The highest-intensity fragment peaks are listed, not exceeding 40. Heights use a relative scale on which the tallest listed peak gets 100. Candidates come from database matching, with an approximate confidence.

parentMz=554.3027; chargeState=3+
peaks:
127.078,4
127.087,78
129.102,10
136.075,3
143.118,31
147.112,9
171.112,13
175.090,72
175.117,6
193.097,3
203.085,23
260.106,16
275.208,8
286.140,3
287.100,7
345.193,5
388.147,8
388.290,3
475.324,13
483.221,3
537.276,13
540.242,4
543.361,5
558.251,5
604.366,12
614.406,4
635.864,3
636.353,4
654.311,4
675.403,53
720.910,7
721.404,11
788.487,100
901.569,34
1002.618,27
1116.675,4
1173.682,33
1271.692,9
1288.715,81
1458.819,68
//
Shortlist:
#1 AMGIDGNTILAESLKK | confident, 99%
Formula: C71H125N19O24S
Calculated monoisotopic mass: 1659.8866 Da
Cleavages seen: 13 of 15
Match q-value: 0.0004
Observed mass: 1659.886 Da
Stretches of unproven order: A1-M2, G6-N7
What each peak is: 129.102 = y1-H2O, 143.118 = int GI-CO, 147.112 = y1, 171.112 = int GI, 175.090 = a2, 203.085 = b2, 260.106 = b3, 275.208 = y2, 286.140 = int GID, 287.100 = int DGN, 388.147 = int DGNT, 388.290 = y3, 475.324 = y4, 604.366 = y5, 675.403 = y6, 720.910 = y14-H2O++, 721.404 = y14-NH3++, 788.487 = y7, 901.569 = y8, 1002.618 = y9, 1173.682 = y11, 1271.692 = y12-NH3, 1288.715 = y12, 1458.819 = y14

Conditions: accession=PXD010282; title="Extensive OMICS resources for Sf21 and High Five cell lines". Species in the dataset: Spodoptera frugiperda and Trichoplusia ni. Sample details: strain: High Five; material: cells; extract: tryptic peptides, high pH reversed-phase prefractionated; method: MaxQuant Andromeda peak list, HCD FTMS. The protease used was trypsin. Charge deconvolution was applied to those fragments whose charge was readable.